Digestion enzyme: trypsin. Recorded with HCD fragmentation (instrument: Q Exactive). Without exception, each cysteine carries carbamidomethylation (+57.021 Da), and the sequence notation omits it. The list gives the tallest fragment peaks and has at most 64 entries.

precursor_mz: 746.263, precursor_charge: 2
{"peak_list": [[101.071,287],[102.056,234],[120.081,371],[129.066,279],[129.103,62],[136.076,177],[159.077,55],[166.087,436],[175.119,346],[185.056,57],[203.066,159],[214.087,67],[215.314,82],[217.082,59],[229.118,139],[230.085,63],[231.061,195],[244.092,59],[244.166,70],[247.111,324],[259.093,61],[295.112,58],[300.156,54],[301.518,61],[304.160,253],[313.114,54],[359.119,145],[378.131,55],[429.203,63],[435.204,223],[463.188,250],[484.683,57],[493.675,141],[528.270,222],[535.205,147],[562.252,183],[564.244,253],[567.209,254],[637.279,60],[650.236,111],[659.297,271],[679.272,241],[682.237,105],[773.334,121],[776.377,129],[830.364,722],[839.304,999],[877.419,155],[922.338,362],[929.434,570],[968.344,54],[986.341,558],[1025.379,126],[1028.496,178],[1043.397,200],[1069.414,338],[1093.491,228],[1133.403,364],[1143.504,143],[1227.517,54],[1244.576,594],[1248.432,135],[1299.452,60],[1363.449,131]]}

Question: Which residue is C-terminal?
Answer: The residue is arginine (R).

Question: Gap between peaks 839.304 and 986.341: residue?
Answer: Taking the difference yields 147.037, in agreement with methionine (M) with oxidation, residue mass 147.035.

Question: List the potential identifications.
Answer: GAN[Deamidated]DFM[Oxidation]CDEMER (very strong)

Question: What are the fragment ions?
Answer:
101.07	a2
102.06	imm. E
120.08	imm. F
129.07	b2
175.12	y1
244.09	b3
304.16	y2
359.12	b4
378.13	int N[Deamidated]DF
435.20	y3
493.68	y7^2
535.21	y8-64^2
564.24	y4
567.21	y8^2
650.24	y10-64^2
679.27	y5
682.24	y10^2
839.30	y6
922.34	y7-64
968.34	y7-18
986.34	y7
1069.41	y8-64
1133.40	y8
1248.43	y9
1363.45	y10

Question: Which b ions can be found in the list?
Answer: b2, b3 and b4.

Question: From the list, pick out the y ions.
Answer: y1, y2, y3, y4, y5, y6, y7, y8, y9 and y10.